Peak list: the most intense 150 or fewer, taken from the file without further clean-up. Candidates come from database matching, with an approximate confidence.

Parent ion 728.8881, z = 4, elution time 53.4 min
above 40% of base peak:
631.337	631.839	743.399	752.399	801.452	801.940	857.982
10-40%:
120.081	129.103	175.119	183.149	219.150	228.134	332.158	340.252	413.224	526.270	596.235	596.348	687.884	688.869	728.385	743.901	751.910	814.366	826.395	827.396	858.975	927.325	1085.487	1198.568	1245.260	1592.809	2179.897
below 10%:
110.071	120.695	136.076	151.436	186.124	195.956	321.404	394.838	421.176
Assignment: KLNNDDNVDGLLVQLPLPEHIDERR
Confidence: highly likely, 90%
Modified residues: none
Molecular formula: C125H206N38O42
Mass error: +2.8 ppm
Intensity explained: 55%
Cleavages seen: 10 of 24
Protein match: Bifunctional methylenetetrahydrofolate dehydrogenase/cyclohydrolase, mitochondrial (MTHFD2, P13995)
Neutral mass: 2911.523 Da
Order not shown by the fragments: K1-N7, V8-G10, P16-L17, P18-E19, H20-R24
Ions assigned:
| m/z | ion |
|---|---|
| 110.071 | imm. H |
| 175.119 | y1 |
| 228.134 | internal LN |
| 413.224 | y6 2+ |
| 526.270 | y8 2+ |
| 631.337 | y10 2+ |
| 631.839 | y10 2+ isotope |
| 687.884 | y11 2+ |
| 743.399 | y12-NH3 2+ |
| 743.901 | y12-NH3 2+ isotope |
| 751.910 | y12 2+ |
| 801.452 | y13 2+ |
| 814.366 | b7 |
| 857.982 | y14 2+ |
| 1085.487 | b10 |
| 1198.568 | b11 |

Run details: Source organism: Homo sapiens. Ions fragmented via HCD.